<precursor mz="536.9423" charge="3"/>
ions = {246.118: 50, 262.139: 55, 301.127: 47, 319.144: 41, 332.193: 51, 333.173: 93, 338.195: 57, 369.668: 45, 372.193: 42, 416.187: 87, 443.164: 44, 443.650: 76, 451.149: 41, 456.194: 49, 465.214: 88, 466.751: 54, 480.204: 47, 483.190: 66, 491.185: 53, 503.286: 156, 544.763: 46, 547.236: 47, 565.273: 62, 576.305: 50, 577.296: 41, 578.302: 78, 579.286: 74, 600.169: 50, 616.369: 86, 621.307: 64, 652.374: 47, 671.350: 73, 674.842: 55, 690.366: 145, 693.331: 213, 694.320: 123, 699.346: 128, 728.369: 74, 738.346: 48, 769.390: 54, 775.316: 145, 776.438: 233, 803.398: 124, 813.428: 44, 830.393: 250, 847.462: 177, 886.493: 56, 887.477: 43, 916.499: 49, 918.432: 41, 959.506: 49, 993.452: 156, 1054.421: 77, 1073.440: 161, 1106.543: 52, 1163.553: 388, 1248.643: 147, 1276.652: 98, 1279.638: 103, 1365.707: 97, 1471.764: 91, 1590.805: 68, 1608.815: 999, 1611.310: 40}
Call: HQAQIDHYLGLAN[Deamidated]K
Probability: 0.90
Modifications: deamidation on N13 | Calculated mass: 1607.8056 Da | Precursor error: -0.3 ppm | Share of listed intensity explained: 47% | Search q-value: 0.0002 | Protein match: Reticulon-4 (RTN4, Q9NQC3) | Organism: Homo sapiens | Observed mass: 1607.805 Da
Fragment assignments:
262.14,y2+
333.17,y3+
465.21,b4+
503.29,y5+
544.76,b9-H2O++
578.30,b5+
616.37,y6+
693.33,b6+
830.39,b7+
916.50,y8+
993.45,b8+
1106.54,b9+
1163.55,b10+
1248.64,a11+
1276.65,b11+
1471.76,y13+
1608.82,parent+

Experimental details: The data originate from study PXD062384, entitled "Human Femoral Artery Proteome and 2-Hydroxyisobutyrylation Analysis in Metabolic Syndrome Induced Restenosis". The specimen is from Homo sapiens. Digestion enzyme: trypsin. Mass spectrometer: timsTOF Pro. The software merged each recognised isotope cluster into one peak at charge 1.